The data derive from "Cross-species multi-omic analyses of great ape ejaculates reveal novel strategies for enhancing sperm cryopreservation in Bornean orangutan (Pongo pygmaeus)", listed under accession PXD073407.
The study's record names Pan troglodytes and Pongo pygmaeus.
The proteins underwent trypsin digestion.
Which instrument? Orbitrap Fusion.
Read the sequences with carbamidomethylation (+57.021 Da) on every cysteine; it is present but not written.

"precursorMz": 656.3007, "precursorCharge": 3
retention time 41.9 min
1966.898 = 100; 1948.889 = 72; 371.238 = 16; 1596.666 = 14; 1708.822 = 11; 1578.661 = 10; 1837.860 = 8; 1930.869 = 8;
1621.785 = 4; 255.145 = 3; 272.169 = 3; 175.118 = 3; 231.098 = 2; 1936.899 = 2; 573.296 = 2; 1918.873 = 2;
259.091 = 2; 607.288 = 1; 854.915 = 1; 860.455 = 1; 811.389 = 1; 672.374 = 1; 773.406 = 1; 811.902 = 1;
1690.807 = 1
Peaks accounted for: -
Peptide call: none found
Precursor neutral mass: 1965.880 Da